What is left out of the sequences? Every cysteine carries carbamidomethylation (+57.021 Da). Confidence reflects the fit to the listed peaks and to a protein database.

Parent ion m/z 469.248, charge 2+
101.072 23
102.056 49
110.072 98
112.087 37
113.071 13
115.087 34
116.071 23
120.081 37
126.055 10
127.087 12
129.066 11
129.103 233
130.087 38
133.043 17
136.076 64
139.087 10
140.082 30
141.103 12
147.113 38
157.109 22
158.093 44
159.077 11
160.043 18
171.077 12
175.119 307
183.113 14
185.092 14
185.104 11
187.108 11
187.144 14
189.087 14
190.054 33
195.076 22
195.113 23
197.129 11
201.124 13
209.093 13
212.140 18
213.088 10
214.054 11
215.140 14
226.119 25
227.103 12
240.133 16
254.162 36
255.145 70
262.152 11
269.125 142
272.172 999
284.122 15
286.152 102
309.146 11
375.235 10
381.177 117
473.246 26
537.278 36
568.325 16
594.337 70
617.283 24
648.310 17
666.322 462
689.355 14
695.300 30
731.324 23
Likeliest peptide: ERPPADPR (very likely, 90%)
Chemical formula: C39H64N14O13 | Calculated monoisotopic mass: 936.4777 Da | Share of listed intensity explained: 67% | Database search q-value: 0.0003 | Observed mass: 936.481 Da | Order not shown by the fragments: E1-R2, P3-D6
Annotation: 175.119 y1 | 272.172 y2 | 286.152 b2 | 666.322 b6 | 157.109 y1-H2O | 158.093 y1-NH3 | 254.162 y2-H2O | 255.145 y2-NH3 | 537.278 y5-H2O | 269.125 b2-NH3 | 648.310 b6-H2O | 102.056 a1 | 185.092 internal DP-CO | 195.113 internal PP | 213.088 internal DP | 284.122 internal PAD | 381.177 internal PPAD | 112.087 imm(R-NH3)

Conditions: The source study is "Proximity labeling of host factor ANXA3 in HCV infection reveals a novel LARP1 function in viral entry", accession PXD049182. Sample details: organism: Homo sapiens; hepatitis C virus; strain: Huh7.5; material: cell lysate streptavidin pull-down; extract: biotinylated proteins, streptavidin enrichment, in-gel trypsin digest. The protease used was trypsin. Precursors were fragmented using HCD; instrument: Q Exactive.